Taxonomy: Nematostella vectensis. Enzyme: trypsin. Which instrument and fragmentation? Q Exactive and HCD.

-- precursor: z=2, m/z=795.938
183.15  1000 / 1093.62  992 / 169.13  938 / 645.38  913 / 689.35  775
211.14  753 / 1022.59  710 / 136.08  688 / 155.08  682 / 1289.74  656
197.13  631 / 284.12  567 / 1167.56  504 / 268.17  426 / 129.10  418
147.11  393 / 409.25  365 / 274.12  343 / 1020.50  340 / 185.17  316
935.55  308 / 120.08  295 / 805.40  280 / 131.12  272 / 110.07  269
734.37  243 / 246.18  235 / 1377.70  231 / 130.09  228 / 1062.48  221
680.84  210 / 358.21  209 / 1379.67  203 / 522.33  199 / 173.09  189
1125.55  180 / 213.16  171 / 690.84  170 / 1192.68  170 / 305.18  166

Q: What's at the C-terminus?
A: K (lysine).

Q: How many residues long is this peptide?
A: Residues: 15.

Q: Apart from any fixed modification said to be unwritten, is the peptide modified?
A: No.

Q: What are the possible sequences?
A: ATEPVASSNVLLYVK
Est. probability: 0.99

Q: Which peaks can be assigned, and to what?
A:
mz,ion
147.11,y1
246.18,y2
409.25,y3
522.33,y4
935.55,y8
1022.59,y9
1093.62,y10
1192.68,y11
1289.74,y12
645.38,y12++
173.09,b2
129.10,y1-H2O
130.09,y1-NH3
155.08,b2-H2O
284.12,b3-H2O
169.13,int. PV-CO
185.17,int. VL-CO
197.13,int. PV
213.16,int. VL
268.17,int. PVA
136.08,immonium Y

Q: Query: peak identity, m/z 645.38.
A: m/z 645.38 is assigned as y12++, that is, the last 12 residues (PVASSNVLLYVK), charge 2+.

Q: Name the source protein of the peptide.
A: Uncharacterized protein (NEMVEDRAFT_v1g239517, A7RN44), residues 82 to 96.